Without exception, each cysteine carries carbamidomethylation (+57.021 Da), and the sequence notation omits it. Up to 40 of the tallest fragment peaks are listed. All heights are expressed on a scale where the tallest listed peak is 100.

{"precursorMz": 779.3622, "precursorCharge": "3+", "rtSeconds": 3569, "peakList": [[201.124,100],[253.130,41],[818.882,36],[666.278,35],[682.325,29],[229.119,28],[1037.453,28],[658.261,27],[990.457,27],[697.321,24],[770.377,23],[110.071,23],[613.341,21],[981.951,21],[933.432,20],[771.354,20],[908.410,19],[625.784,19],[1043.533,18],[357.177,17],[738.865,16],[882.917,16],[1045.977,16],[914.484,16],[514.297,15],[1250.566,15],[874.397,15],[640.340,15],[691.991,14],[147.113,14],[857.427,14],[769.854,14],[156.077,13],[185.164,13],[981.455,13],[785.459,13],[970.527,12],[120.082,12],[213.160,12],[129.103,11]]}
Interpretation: DIQNTQCLLNVEHLSASCPH
Probability: 99%
Next best: none in contention
PTMs: only the fixed ones; Molecular formula: C96H154N30O34S2; Matched intensity: 65%; Backbone bonds with an ion: 14 of 19; Protein match: Staphylococcal nuclease domain-containing protein 1 (Snd1, Q78PY7); Location: 820-839; Measured neutral mass: 2335.065 Da; Order not fixed by the main ion series: D1-I2, N10-V11, S15-C18
Peak assignments: 201.124 [a2], 253.130 [y2], 818.882 [y14(2+)], 682.325 [y12(2+)], 229.119 [b2], 1037.453 [y9], 658.261 [y6], 990.457 [y17(2+)], 110.071 [immonium H], 981.951 [y17-NH3(2+)], 933.432 [y16(2+)], 771.354 [y7], 908.410 [y8], 625.784 [y11(2+)], 357.177 [b3], 738.865 [y13(2+)], 882.917 [y15(2+)], 1045.977 [y18-NH3(2+)], 1250.566 [y11], 874.397 [y15-NH3(2+)], 156.077 [y1], 981.455 [y17-H2O(2+)]

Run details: The sample was obtained from Mus musculus. The protein sample was treated with trypsin for digestion. Fragmentation was carried out by HCD, with Orbitrap Exploris 480 as the instrument.